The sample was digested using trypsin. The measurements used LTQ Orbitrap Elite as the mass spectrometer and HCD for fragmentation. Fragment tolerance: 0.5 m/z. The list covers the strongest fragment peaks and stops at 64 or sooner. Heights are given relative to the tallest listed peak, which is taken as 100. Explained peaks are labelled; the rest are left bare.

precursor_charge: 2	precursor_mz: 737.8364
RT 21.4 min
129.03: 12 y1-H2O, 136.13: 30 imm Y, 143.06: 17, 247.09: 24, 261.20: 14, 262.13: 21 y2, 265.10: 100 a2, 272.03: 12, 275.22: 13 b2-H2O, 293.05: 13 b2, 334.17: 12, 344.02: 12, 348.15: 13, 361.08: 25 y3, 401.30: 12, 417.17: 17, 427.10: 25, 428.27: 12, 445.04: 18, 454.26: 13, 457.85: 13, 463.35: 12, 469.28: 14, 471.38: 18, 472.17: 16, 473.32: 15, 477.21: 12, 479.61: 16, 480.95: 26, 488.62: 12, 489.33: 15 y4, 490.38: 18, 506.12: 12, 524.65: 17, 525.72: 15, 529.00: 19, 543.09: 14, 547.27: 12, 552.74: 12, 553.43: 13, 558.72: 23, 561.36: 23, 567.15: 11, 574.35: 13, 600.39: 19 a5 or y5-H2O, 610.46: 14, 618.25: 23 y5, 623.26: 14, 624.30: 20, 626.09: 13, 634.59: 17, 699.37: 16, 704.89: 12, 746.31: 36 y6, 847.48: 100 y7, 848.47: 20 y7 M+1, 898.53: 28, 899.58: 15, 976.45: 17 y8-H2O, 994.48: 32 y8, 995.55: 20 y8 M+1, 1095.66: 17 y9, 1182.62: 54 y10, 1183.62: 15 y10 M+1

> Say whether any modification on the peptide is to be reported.
No, none to report.

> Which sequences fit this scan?
1. EYSTFTQEQVDK (confidence 0.99)

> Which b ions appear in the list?
b2.

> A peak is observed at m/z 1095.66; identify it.
m/z 1095.66 is assigned as y9, that is, the last 9 residues (TFTQEQVDK), charge 1+.

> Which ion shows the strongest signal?
The ion y7 accounts for m/z 847.48: the last 7 residues (TQEQVDK), charge 1+.